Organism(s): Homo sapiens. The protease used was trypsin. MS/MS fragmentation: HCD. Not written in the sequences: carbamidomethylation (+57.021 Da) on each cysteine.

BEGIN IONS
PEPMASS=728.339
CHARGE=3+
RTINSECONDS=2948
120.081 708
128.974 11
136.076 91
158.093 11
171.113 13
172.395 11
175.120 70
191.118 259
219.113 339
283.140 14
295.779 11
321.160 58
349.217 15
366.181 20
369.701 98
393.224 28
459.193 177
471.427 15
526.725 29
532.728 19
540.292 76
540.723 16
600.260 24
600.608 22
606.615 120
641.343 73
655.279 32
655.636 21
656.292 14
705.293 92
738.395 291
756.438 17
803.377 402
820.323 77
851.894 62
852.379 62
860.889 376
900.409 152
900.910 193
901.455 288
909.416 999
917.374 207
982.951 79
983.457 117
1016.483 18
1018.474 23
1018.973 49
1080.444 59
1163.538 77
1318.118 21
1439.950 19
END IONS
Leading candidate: FAFPN(+0.98)GRNDFDYPTFFAR
ID confidence: 99%
Not ruled out: none
PTMs: deamidation on N5; Elemental formula: C104H135N25O28; Calculated monoisotopic mass: 2181.9908 Da; Share of listed intensity explained: 82%; Bond coverage: 12 of 17; Organism: Homo sapiens
Ion assignments: 120.08 imm F; 136.08 imm Y; 158.09 y1-NH3; 175.12 y1; 191.12 a2; 219.11 b2; 366.18 b3; 369.70 y6^2; 393.22 y3; 540.29 y4; 606.62 y15^3; 641.34 y5; 655.28 internal PN(+0.98)GRND; 655.64 y16^3; 738.40 y6; 803.38 y13^2; 852.38 y14-NH3^2; 860.89 y14^2; 900.41 y15-H2O^2; 900.91 y15-NH3^2; 901.46 y7; 909.42 y15^2; 982.95 y16^2; 983.46 y16^2 iso1; 1016.48 y8; 1018.47 y17^2; 1018.97 y17^2 iso1